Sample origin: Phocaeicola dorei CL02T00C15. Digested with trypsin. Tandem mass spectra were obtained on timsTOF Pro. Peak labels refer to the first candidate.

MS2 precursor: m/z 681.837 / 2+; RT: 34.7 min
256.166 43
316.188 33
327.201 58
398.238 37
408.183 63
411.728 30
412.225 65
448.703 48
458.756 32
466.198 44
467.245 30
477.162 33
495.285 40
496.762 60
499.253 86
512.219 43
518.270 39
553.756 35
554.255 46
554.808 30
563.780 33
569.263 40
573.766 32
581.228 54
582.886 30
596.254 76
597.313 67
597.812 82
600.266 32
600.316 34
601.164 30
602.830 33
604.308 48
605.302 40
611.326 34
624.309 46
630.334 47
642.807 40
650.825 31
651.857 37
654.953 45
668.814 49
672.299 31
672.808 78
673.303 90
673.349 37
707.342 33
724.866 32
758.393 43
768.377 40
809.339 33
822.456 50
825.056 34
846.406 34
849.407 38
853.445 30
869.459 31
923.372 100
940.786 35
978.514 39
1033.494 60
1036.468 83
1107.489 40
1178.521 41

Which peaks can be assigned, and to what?
b3 = 256.166; b4 = 327.201; y4 = 466.198; y10++ = 554.255; y5 = 581.228; y7 = 809.339; y8 = 923.372; y9 = 1036.468; y10 = 1107.489; y11 = 1178.521

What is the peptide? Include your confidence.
{"AIAALNEVDM[Oxidation]DGK": 0.99}

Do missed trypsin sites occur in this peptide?
Zero missed sites.

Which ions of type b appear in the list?
b3 and b4.

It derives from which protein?
RNA-binding protein (FSA04_17790, A0A5C6KDW7), residues 58 to 70; the same sequence is also encoded elsewhere (other genes: 2).